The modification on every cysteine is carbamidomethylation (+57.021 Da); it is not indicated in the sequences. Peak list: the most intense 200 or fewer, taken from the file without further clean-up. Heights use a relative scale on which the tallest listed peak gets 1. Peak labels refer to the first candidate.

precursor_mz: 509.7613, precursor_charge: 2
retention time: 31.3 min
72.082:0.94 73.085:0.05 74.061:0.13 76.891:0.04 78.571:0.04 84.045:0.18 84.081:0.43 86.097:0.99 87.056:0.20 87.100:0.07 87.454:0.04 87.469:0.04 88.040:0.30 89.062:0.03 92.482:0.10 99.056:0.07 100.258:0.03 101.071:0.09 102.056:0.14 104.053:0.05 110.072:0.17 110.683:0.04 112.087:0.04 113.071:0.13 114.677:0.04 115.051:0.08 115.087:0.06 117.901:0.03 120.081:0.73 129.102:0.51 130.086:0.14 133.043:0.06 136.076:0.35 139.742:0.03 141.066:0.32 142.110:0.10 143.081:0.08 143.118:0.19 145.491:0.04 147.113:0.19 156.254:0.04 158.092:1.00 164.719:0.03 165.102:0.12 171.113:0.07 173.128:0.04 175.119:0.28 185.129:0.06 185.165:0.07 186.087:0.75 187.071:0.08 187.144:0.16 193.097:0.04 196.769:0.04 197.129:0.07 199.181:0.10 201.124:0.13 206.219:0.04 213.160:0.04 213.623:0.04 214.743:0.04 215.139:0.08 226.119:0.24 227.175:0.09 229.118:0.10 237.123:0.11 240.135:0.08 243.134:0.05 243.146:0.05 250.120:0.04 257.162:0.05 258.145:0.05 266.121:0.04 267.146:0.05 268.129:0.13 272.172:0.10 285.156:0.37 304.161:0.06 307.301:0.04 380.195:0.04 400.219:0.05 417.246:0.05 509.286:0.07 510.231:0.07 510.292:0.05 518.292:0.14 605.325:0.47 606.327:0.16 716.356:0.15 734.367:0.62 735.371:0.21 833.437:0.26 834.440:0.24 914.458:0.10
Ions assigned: a2 = 158.09 | imm. L/I = 86.10 | imm. V = 72.08 | b2 = 186.09 | y6 = 734.37 | y5 = 605.33 | b3 = 285.16 | y1 = 175.12 | y7 = 833.44 | y7 13C = 834.44 | y6 13C = 735.37 | a1 = 87.06 | int AV-CO = 143.12 | imm. E-H2O = 84.05 | int TL-CO = 187.14 | y5 13C = 606.33 | y6-H2O = 716.36 | imm. E = 102.06 | y4 = 518.29 | imm. T = 74.06 | int VE-CO = 201.12 | b3-NH3 = 268.13 | int VE = 229.12 | int TL = 215.14 | imm. L/I 13C = 87.10 | int TL-H2O = 197.13 | int AV = 171.11 | y2 = 304.16 | y3 = 417.25 | y3-NH3 = 400.22 | a3 = 257.16 | b3-H2O = 267.15 | imm. V 13C = 73.09 | int LE = 243.13 | imm. R-NH3 = 112.09
Top hit: NAVESTLER (0.99)
PTMs: none | Theoretical neutral mass: 1017.5091 Da | Precursor error: -1.0 ppm | Matched intensity: 58% | Observed mass: 1017.508 Da

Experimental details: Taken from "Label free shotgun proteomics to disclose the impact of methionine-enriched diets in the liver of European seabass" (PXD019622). The sample is from Dicentrarchus labrax. Sample conditions: material: liver; time: 85 days of feeding. The protease here was trypsin. Recorded on Q Exactive.